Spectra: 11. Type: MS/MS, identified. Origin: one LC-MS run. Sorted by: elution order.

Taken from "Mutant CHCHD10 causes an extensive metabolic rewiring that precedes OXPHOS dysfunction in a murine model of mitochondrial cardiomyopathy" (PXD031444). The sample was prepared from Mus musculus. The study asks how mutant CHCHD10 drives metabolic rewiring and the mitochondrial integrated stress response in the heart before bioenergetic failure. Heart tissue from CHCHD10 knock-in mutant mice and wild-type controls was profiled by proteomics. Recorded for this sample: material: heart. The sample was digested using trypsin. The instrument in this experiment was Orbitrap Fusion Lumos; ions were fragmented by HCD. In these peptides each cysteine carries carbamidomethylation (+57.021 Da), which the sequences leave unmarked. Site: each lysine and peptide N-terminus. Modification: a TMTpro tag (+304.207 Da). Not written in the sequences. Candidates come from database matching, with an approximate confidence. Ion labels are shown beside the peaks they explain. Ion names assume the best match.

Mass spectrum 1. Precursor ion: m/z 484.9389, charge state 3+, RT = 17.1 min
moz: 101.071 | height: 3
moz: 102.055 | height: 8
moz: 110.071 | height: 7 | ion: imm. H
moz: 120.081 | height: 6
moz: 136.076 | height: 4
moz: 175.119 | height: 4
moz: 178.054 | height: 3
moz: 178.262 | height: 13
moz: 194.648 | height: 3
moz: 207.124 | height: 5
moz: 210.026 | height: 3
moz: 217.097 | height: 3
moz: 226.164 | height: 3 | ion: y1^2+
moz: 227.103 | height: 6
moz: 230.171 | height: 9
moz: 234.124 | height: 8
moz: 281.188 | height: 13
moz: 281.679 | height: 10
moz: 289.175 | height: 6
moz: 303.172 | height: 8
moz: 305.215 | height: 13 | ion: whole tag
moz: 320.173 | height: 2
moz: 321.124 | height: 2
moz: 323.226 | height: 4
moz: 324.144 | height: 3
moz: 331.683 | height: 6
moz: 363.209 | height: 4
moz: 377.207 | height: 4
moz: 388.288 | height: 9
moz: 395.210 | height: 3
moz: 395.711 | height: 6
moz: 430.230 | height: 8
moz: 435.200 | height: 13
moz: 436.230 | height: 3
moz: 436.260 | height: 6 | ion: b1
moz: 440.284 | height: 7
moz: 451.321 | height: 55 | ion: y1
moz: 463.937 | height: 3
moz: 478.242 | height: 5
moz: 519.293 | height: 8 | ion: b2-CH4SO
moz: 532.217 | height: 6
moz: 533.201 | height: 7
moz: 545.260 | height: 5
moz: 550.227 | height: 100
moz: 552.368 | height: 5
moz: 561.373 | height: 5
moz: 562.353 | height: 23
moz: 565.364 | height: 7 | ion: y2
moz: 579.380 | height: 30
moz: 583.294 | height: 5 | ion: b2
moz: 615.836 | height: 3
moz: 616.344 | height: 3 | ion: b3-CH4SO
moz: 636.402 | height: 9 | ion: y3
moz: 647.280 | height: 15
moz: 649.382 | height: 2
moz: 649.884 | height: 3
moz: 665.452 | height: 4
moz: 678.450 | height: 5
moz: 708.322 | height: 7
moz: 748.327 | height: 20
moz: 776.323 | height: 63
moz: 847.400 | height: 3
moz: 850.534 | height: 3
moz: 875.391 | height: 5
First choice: MM(+15.99)PHANK
Assignment confidence: 0.85
Monoisotopic mass: 1451.7874 Da; Matched intensity: 19%; Protein's organism: Mus musculus

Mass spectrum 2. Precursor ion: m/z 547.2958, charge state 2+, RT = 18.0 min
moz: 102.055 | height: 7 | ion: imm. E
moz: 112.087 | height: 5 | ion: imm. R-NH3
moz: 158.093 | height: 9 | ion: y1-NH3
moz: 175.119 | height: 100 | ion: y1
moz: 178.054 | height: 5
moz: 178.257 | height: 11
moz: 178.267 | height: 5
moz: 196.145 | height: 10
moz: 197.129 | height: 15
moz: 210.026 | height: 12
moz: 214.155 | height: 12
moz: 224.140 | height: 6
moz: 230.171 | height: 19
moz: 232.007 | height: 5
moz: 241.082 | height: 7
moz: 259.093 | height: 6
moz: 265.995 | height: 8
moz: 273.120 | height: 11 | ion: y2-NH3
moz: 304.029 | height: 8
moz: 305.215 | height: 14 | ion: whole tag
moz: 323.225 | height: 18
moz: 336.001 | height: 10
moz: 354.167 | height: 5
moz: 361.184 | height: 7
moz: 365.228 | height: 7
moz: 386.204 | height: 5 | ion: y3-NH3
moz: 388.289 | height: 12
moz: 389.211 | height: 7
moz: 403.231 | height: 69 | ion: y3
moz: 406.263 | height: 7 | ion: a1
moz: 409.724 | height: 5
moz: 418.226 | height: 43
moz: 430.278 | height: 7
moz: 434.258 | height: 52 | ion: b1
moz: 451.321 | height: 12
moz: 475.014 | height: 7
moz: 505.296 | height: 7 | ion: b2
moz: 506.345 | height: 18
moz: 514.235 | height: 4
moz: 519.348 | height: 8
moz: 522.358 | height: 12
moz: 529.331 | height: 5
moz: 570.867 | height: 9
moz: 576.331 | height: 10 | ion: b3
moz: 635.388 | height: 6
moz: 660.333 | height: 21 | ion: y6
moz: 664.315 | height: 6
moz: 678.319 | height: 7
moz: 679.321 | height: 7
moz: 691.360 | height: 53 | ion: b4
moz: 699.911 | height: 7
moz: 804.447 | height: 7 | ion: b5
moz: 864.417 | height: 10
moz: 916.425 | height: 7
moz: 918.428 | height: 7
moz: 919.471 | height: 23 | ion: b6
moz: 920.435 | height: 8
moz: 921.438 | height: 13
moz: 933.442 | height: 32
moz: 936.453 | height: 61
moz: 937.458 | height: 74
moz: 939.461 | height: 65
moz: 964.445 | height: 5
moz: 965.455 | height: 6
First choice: EAADLDR
Assignment confidence: 0.99
Monoisotopic mass: 1092.5736 Da; Matched intensity: 38%; Protein's organism: Mus musculus

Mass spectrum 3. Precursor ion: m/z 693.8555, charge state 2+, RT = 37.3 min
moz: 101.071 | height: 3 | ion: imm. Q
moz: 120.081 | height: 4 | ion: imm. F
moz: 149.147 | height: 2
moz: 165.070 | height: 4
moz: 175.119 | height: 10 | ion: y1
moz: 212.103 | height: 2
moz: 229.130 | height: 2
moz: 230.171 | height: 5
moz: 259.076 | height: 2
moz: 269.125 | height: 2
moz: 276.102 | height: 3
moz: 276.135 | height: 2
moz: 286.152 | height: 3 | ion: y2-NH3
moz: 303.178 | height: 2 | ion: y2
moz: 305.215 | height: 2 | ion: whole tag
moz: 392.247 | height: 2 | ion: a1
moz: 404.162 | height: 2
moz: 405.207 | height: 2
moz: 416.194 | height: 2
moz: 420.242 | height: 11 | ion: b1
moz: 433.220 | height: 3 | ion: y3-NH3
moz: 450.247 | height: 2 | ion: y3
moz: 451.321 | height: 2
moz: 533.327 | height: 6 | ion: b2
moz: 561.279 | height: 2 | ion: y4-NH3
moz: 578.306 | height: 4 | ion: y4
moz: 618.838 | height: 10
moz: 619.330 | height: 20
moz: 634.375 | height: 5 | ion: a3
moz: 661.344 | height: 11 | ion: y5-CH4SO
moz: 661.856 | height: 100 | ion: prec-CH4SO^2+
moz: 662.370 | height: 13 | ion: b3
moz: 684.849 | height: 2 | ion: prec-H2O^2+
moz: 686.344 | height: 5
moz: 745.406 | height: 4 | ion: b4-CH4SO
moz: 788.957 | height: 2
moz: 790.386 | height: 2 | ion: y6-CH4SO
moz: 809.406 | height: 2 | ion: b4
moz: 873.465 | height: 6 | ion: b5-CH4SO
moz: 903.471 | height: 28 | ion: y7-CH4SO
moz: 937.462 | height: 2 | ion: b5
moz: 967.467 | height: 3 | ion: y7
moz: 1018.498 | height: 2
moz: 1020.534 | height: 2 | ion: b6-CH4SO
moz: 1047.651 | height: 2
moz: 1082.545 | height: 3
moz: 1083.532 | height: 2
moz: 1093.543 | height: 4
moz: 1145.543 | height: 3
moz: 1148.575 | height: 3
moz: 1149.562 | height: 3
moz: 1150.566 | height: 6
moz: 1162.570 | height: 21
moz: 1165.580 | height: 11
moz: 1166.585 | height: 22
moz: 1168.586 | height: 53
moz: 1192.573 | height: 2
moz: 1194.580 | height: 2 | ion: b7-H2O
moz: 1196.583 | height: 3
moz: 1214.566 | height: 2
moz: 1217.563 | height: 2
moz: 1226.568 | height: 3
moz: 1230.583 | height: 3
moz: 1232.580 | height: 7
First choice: DLEM(+15.99)QFQR
Assignment confidence: 0.99
Monoisotopic mass: 1385.6934 Da; Matched intensity: 51%; Protein's organism: Mus musculus

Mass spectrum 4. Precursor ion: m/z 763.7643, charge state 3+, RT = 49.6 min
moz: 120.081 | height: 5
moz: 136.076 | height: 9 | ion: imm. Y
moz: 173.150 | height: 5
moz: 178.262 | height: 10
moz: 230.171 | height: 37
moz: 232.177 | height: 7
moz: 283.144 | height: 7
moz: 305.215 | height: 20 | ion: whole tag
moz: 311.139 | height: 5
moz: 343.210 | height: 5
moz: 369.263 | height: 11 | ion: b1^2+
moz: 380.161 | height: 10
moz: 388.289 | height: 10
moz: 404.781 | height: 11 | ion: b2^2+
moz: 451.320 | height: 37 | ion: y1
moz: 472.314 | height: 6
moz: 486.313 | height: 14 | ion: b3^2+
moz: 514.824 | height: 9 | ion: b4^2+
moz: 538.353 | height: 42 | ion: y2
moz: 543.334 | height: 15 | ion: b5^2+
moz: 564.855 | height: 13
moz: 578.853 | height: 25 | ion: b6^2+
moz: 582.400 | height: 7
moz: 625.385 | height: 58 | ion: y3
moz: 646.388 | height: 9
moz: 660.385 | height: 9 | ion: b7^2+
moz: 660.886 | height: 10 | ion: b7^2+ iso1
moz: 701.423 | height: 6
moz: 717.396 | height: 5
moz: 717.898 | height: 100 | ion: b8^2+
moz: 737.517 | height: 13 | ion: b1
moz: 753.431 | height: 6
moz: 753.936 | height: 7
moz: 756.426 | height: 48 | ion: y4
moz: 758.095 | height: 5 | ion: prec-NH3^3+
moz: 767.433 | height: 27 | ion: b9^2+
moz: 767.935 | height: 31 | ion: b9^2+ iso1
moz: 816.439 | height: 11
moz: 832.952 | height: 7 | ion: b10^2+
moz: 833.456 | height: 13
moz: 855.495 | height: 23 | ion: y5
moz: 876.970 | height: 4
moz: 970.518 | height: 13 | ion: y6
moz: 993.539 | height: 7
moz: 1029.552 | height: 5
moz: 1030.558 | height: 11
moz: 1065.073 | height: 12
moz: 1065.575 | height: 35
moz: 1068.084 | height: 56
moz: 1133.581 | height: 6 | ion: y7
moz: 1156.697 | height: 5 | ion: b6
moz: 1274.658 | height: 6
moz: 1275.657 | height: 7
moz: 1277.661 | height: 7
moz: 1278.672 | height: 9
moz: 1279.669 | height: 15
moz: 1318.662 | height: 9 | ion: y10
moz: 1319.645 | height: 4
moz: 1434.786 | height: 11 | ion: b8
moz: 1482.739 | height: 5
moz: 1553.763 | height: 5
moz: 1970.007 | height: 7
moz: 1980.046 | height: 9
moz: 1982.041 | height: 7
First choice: KAYGGAYDVMSSK
Assignment confidence: 0.99
Monoisotopic mass: 2288.2656 Da; Matched intensity: 59%; Protein's organism: Mus musculus

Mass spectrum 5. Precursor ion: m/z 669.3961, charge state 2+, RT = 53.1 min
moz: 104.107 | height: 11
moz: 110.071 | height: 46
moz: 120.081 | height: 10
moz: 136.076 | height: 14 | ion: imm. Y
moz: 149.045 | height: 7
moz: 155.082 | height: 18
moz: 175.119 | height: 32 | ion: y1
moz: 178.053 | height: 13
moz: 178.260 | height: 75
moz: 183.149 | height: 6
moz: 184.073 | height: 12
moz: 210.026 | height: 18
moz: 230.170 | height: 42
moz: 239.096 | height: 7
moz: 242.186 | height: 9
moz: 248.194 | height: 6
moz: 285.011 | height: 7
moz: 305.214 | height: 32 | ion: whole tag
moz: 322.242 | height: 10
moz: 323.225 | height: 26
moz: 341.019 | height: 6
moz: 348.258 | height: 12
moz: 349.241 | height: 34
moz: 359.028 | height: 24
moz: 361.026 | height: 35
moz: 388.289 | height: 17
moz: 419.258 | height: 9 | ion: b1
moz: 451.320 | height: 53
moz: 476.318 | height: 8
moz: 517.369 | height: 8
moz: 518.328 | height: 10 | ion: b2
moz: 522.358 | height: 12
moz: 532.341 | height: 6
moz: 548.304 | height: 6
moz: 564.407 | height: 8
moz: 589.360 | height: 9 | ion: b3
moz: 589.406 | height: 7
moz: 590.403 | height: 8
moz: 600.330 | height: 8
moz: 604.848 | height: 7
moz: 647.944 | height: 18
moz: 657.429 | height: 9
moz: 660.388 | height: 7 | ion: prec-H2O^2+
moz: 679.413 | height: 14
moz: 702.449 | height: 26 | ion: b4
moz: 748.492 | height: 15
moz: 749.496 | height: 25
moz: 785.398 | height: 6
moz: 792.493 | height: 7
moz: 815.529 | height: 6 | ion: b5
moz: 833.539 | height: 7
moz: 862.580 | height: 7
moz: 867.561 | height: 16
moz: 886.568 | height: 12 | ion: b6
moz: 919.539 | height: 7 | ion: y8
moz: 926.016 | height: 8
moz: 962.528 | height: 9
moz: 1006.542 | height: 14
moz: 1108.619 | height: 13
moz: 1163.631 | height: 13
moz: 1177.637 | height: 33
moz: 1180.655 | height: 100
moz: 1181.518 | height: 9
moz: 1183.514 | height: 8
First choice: NVALLAYNR
Assignment confidence: 0.90
Monoisotopic mass: 1336.7788 Da; Matched intensity: 15%; Protein's organism: Mus musculus

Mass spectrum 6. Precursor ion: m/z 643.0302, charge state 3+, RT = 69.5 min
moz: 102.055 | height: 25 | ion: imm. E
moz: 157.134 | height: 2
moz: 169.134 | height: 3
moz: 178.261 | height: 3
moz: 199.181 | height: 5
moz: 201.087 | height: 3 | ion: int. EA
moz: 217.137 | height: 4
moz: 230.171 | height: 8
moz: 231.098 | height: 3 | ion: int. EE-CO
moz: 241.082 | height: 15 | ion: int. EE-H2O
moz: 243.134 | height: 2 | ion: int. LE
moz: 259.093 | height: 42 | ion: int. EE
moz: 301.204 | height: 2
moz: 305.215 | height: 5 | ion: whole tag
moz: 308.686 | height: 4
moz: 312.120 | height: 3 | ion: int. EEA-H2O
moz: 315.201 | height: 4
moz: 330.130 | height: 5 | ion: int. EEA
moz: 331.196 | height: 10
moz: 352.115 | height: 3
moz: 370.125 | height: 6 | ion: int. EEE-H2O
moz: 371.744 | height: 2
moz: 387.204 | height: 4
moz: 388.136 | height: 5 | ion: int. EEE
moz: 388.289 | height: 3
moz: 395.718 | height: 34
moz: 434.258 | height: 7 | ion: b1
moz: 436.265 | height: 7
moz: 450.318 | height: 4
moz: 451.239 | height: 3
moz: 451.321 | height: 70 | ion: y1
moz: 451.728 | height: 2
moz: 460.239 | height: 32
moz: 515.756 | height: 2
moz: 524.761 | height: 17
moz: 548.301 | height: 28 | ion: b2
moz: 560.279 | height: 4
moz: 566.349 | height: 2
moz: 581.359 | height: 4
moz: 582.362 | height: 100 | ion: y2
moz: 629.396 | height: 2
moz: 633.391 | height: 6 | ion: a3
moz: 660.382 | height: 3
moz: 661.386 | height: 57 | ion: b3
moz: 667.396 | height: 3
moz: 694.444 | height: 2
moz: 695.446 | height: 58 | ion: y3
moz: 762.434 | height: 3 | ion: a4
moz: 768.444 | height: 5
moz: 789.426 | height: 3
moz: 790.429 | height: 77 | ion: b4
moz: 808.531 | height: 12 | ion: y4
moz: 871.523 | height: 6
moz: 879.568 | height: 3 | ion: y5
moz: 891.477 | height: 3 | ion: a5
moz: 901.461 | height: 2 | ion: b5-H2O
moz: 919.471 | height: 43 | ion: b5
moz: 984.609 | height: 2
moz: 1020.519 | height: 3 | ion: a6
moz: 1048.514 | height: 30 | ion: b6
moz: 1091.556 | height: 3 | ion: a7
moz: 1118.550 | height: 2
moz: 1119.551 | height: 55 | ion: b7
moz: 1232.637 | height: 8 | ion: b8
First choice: ENLEEEAIIMK
Assignment confidence: 0.99
Monoisotopic mass: 1926.0629 Da; Matched intensity: 77%; Protein's organism: Mus musculus

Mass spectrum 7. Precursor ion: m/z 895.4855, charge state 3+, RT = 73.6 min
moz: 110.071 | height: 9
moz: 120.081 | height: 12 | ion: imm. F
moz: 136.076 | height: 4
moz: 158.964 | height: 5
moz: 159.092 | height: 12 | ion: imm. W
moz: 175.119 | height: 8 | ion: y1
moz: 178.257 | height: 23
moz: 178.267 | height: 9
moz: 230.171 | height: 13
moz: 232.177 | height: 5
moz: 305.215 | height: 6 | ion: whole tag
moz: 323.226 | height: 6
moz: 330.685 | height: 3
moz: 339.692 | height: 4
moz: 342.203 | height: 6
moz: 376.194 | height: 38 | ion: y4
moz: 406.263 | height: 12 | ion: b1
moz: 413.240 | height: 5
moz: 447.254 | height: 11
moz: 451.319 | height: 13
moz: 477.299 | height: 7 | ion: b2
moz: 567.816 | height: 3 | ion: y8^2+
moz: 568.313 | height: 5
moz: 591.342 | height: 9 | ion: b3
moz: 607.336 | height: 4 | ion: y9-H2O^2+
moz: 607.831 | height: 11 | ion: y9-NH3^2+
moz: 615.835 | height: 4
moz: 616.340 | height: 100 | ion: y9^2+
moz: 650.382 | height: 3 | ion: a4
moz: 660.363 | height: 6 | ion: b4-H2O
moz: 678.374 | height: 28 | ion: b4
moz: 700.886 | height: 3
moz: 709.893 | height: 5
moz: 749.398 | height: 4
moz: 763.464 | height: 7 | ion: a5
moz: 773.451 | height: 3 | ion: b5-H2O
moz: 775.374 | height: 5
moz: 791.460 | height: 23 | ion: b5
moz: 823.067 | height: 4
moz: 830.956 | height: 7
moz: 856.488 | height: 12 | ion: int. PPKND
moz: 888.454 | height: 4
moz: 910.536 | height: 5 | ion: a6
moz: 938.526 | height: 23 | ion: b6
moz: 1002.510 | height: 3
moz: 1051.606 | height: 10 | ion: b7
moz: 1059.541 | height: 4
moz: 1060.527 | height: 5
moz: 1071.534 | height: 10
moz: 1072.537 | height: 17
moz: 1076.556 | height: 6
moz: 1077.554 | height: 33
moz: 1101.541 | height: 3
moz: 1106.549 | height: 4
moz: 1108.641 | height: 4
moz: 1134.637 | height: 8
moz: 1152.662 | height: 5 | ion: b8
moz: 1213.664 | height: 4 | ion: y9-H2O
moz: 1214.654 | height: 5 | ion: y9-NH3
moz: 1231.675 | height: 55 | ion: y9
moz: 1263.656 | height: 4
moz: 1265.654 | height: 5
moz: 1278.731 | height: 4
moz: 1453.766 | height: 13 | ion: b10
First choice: TANSIFLTWDPPKNDGGSR
Assignment confidence: 0.99
Monoisotopic mass: 2683.4215 Da; Matched intensity: 62%; Protein's organism: Mus musculus

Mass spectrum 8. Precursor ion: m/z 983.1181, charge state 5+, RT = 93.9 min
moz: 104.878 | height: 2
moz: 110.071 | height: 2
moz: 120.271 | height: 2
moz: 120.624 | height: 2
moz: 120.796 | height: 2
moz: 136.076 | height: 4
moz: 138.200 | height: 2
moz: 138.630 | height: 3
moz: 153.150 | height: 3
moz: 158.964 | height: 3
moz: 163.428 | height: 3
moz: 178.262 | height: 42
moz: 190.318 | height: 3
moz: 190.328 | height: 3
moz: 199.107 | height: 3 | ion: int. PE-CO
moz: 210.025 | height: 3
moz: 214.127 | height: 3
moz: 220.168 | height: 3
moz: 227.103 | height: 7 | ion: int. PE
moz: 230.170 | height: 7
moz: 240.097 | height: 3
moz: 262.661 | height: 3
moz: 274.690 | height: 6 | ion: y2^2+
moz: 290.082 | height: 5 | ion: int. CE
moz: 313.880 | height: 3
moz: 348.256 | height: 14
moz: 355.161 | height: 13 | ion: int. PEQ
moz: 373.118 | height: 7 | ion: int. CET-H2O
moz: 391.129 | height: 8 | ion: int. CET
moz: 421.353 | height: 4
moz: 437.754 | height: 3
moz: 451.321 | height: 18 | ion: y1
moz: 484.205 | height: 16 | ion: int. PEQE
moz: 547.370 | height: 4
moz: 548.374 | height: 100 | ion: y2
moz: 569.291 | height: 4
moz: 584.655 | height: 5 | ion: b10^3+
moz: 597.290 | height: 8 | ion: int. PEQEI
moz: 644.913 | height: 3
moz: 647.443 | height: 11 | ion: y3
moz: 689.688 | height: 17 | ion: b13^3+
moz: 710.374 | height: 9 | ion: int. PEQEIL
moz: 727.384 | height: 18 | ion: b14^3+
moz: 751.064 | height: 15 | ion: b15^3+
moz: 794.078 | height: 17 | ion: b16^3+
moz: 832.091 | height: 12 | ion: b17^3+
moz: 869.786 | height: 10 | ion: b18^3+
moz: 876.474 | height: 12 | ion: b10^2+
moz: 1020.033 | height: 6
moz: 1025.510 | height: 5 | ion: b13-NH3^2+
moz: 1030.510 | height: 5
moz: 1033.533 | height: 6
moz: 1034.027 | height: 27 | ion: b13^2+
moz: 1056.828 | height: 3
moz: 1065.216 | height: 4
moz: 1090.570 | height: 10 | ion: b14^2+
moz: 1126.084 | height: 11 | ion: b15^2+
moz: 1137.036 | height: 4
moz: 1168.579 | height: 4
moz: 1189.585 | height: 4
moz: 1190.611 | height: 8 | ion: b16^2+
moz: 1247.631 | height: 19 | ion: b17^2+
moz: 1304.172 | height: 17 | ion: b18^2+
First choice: EKEERGEAVDEGEIAENLPEQEILIQSVCETMVPK
Assignment confidence: 0.90
Monoisotopic mass: 4910.5351 Da; Matched intensity: 71%; Protein's organism: Mus musculus

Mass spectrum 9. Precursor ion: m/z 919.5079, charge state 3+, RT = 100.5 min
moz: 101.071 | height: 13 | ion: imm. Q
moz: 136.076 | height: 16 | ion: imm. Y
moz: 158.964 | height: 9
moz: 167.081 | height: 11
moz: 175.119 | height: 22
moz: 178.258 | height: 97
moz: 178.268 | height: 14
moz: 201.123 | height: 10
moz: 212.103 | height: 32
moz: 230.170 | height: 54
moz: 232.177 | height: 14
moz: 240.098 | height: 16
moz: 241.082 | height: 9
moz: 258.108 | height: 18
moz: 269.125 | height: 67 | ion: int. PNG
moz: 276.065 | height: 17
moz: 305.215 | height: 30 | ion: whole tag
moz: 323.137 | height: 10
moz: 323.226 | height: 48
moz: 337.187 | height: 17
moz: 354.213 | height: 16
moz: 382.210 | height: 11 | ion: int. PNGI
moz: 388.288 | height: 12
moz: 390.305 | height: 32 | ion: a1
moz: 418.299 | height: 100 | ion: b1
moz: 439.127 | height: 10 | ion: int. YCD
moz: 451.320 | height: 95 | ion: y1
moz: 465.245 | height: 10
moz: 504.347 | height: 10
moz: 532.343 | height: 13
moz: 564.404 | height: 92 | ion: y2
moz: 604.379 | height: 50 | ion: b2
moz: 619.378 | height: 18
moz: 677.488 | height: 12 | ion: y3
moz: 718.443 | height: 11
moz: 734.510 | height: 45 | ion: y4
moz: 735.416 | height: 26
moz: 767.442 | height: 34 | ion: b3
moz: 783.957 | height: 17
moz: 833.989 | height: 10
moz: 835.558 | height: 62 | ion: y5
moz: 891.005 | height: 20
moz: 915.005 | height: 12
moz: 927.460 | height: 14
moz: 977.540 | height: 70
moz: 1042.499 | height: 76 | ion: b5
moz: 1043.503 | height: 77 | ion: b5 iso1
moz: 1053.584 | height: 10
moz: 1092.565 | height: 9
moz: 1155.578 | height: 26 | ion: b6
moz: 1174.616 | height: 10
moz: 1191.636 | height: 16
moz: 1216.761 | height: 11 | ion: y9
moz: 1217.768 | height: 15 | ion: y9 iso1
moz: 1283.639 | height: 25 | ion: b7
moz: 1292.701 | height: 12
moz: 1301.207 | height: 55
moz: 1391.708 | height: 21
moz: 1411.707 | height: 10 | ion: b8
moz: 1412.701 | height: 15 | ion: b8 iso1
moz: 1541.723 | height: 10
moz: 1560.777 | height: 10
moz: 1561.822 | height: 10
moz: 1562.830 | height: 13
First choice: LWYCDLQQEPNGITGILK
Assignment confidence: 0.99
Monoisotopic mass: 2755.4864 Da; Matched intensity: 53%; Protein's organism: Mus musculus

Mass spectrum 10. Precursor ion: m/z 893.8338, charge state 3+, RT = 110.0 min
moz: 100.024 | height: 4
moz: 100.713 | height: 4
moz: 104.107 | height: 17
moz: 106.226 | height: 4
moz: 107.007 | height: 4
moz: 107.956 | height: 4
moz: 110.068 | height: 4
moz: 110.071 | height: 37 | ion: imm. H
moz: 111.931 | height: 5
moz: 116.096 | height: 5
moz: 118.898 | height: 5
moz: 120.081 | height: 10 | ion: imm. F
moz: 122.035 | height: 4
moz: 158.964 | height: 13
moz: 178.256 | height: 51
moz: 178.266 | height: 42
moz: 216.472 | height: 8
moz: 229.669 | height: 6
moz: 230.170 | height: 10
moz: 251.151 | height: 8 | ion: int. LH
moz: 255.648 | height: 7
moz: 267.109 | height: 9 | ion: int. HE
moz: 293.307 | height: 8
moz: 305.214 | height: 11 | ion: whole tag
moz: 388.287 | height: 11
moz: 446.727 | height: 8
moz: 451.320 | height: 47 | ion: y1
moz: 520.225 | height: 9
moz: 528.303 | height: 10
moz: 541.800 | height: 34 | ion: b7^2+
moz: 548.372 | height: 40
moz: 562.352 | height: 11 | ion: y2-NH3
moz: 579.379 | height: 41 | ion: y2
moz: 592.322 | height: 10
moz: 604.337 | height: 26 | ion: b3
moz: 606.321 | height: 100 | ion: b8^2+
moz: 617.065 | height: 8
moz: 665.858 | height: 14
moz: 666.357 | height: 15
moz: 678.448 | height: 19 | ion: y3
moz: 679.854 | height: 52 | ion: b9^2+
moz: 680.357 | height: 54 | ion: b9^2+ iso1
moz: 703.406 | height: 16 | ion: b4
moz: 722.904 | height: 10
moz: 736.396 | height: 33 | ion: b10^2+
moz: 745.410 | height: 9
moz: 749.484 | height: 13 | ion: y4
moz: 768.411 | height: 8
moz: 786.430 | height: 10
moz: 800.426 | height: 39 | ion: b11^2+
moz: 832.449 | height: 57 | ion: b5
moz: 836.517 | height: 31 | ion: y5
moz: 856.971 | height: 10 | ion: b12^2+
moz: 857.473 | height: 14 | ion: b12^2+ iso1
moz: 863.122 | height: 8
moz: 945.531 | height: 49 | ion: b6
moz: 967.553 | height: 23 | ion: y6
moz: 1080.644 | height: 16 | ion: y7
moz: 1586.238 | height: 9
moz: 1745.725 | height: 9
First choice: NGQVELHEFLQLMSAVQK
Assignment confidence: 0.99
Monoisotopic mass: 2678.4711 Da; Matched intensity: 66%; Protein's organism: Mus musculus

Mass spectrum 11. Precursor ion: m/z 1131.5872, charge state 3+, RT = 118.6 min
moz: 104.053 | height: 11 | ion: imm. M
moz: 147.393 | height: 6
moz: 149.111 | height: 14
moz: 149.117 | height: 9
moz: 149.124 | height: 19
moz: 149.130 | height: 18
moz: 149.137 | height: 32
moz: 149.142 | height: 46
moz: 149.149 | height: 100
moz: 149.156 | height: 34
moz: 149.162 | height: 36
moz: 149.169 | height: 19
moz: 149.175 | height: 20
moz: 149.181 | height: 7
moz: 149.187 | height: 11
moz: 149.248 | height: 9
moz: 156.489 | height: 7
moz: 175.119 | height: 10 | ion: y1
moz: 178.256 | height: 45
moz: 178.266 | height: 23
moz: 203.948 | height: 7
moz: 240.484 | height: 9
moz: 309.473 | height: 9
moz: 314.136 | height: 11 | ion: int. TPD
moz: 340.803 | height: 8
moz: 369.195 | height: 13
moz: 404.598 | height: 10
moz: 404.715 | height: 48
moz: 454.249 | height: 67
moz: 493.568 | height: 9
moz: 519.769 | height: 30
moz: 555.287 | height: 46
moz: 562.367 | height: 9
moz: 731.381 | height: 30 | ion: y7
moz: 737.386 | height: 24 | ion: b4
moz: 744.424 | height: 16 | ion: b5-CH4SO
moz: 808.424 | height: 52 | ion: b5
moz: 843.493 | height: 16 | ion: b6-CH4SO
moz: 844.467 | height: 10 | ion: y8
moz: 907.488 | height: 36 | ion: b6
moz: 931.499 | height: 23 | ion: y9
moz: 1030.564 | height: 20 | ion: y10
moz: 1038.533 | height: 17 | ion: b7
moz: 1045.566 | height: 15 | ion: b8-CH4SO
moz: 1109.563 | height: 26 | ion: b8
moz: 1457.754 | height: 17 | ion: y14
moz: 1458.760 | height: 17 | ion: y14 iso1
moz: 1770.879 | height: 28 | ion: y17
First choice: M(+15.99)GVEAVMALLEGTPDTPACVVSLSGNQAVR
Assignment confidence: 0.90
Monoisotopic mass: 3391.7110 Da; Matched intensity: 34%; Protein's organism: Mus musculus